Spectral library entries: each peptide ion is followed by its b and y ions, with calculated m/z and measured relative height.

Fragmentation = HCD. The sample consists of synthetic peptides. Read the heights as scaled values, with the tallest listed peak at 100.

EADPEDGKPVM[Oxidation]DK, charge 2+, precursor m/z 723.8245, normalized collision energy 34
> 147.113: 9 [y1]
> 201.087: 5 [b2]
> 262.140: 10 [y2]
> 316.114: 6 [b3]
> 409.175: 14 [y3]
> 453.223: 4 [y8 2+]
> 508.244: 3 [y4]
> 517.745: 5 [y9 2+]
> 542.209: 1 [b5]
> 566.271: 100 [y10 2+]
> 605.296: 59 [y5]
> 623.785: 10 [y11 2+]
> 657.236: 1 [b6]
> 659.303: 2 [y12 2+]
> 733.391: 4 [y6]
> 790.413: 20 [y7]
> 905.440: 19 [y8]
> 1034.482: 10 [y9]
> 1131.535: 18 [y10]
> 1246.562: 2 [y11]

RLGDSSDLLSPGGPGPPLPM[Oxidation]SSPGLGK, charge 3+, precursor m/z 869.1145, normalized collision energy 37
> 147.113: 12 [y1]
> 204.134: 41 [y2]
> 270.192: 2 [b2]
> 317.218: 11 [y3]
> 327.214: 4 [b3]
> 366.170: 23 [b7 2+]
> 374.240: 9 [y4]
> 442.241: 49 [b4]
> 445.226: 18 [y9 2+]
> 471.293: 95 [y5]
> 479.254: 2 [b9 2+]
> 522.770: 3 [b10 2+]
> 529.273: 3 [b5]
> 558.325: 18 [y6]
> 598.821: 39 [y12 2+]
> 616.305: 3 [b6]
> 627.332: 6 [y13 2+]
> 645.357: 32 [y7]
> 675.858: 6 [y14 2+]
> 704.369: 4 [y15 2+]
> 731.332: 100 [b7]
> 781.406: 4 [y17 2+]
> 792.392: 6 [y8]
> 844.416: 48 [b8]
> 889.445: 58 [y9]
> 957.500: 41 [b9]
> 1002.529: 5 [y10]
> 1044.532: 56 [b10]
> 1099.582: 14 [y11]
> 1141.585: 2 [b11]
> 1196.634: 20 [y12]
> 1198.606: 15 [b12]
> 1253.656: 6 [y13]
> 1255.628: 37 [b13]
> 1350.709: 3 [y14]
> 1409.702: 19 [b15]
> 1561.804: 2 [y17]
> 1716.891: 3 [b18]

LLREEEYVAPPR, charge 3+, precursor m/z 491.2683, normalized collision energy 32
> 175.119: 14 [y1]
> 185.116: 13 [y3 2+]
> 220.634: 4 [y4 2+]
> 227.175: 1 [b2]
> 272.172: 13 [y2]
> 369.224: 63 [y3]
> 383.277: 3 [b3]
> 385.706: 4 [b6 2+]
> 440.262: 100 [y4]
> 467.237: 3 [b7 2+]
> 512.319: 2 [b4]
> 539.330: 34 [y5]
> 623.315: 4 [y10 2+]
> 641.362: 9 [b5]
> 679.857: 5 [y11 2+]
> 702.393: 7 [y6]
> 770.404: 61 [b6]
> 933.468: 53 [b7]
> 1032.536: 7 [b8]
> 1103.573: 1 [b9]

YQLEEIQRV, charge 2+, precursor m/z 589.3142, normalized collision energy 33
> 274.187: 5 [y2]
> 292.129: 42 [b2]
> 402.246: 8 [y3]
> 405.213: 4 [b3]
> 515.330: 14 [y4]
> 644.373: 24 [y5]
> 773.415: 43 [y6]
> 886.499: 100 [y7]
> 1014.558: 5 [y8]

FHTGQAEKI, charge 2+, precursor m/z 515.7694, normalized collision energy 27
> 132.102: 11 [y1]
> 260.197: 28 [y2]
> 285.135: 100 [b2]
> 286.135: 12 [b5 2+]
> 386.182: 18 [b3]
> 389.239: 6 [y3]
> 442.235: 49 [y8 2+]
> 443.204: 2 [b4]
> 450.222: 12 [b8 2+]
> 460.277: 6 [y4]
> 571.262: 9 [b5]
> 642.299: 16 [b6]
> 645.357: 20 [y6]
> 746.404: 92 [y7]
> 771.342: 50 [b7]
> 899.437: 8 [b8]

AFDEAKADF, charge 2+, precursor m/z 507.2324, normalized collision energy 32
> 166.086: 31 [y1]
> 219.113: 61 [b2]
> 281.113: 9 [y2]
> 334.140: 26 [b3]
> 352.150: 2 [y3]
> 463.182: 8 [b4]
> 471.714: 7 [y8 2+]
> 480.245: 48 [y4]
> 534.219: 3 [b5]
> 551.282: 56 [y5]
> 662.314: 17 [b6]
> 680.325: 34 [y6]
> 733.352: 3 [b7]
> 795.352: 100 [y7]
> 848.378: 9 [b8]
> 942.420: 5 [y8]

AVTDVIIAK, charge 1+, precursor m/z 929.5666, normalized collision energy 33
> 147.113: 9 [y1]
> 171.113: 15 [b2]
> 218.150: 21 [y2]
> 272.160: 7 [b3]
> 331.234: 32 [y3]
> 387.187: 76 [b4]
> 444.318: 21 [y4]
> 486.256: 100 [b5]
> 543.386: 6 [y5]
> 599.340: 54 [b6]
> 658.413: 3 [y6]
> 712.424: 8 [b7]
> 759.461: 4 [y7]
> 783.461: 2 [b8]

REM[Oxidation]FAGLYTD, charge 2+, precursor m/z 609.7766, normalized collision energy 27
> 134.045: 6 [y1]
> 235.092: 100 [y2]
> 326.150: 1 [b5 2+]
> 354.660: 4 [b6 2+]
> 398.156: 14 [y3]
> 411.202: 9 [b7 2+]
> 433.186: 2 [b3]
> 492.734: 6 [b8 2+]
> 543.258: 24 [b9 2+]
> 580.255: 2 [b4]
> 651.292: 7 [b5]
> 708.313: 18 [b6]
> 821.397: 67 [b7]
> 984.461: 48 [b8]

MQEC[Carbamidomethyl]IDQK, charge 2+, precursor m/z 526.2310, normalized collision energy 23
> 147.113: 6 [y1]
> 260.106: 58 [b2]
> 275.171: 23 [y2]
> 389.149: 15 [b3]
> 390.198: 14 [y3]
> 396.681: 1 [y6 2+]
> 460.711: 21 [y7 2+]
> 503.282: 6 [y4]
> 549.180: 5 [b4]
> 662.264: 6 [b5]
> 663.313: 22 [y5]
> 777.291: 18 [b6]
> 792.356: 100 [y6]
> 905.349: 2 [b7]
> 920.414: 19 [y7]

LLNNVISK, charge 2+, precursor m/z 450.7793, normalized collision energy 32
> 147.113: 8 [y1]
> 227.175: 22 [b2]
> 234.145: 24 [y2]
> 341.218: 2 [b3]
> 347.229: 30 [y3]
> 394.237: 2 [y7 2+]
> 446.297: 8 [y4]
> 455.261: 2 [b4]
> 554.330: 4 [b5]
> 560.340: 13 [y5]
> 674.383: 100 [y6]
> 787.467: 41 [y7]